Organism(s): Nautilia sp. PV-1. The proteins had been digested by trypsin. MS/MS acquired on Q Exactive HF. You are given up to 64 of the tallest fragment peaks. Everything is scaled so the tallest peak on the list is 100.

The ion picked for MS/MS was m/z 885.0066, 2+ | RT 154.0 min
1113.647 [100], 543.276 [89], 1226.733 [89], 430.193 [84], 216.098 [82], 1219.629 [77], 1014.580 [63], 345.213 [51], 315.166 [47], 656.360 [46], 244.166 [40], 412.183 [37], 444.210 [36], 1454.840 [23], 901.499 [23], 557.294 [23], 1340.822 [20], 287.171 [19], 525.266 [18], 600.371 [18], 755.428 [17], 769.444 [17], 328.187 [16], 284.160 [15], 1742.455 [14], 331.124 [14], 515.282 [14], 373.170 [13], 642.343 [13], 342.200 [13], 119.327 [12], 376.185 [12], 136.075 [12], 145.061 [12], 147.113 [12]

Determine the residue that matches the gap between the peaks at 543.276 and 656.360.
Measured gap 113.084 versus residue mass 113.084: a match to leucine or isoleucine (L/I).

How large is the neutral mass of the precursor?
Multiplying (m/z − 1.00728) by 2 gives a neutral mass of 1767.999 Da.

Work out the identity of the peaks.
147.113: y(1)+
244.166: y(2)+
345.213: y(3)+
600.371: y(6)+
901.499: y(9)+
1014.580: y(10)+
1113.647: y(11)+
1226.733: y(12)+
1454.840: y(14)+
145.061: b(2)+
216.098: b(3)+
315.166: b(4)+
430.193: b(5)+
543.276: b(6)+
656.360: b(7)+
755.428: b(8)+
328.187: y(3)-NH3+
769.444: y(8)-NH3+
412.183: b(5)-H2O+
525.266: b(6)-H2O+
287.171: a(4)+
515.282: a(6)+
342.200: int. DII
373.170: int. DSVA

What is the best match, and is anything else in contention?
SGAVDIIVIDSVAALTPK, probability 99%

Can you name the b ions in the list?
b2, b3, b4, b5, b6, b7 and b8.

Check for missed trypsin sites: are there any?
Count: 0.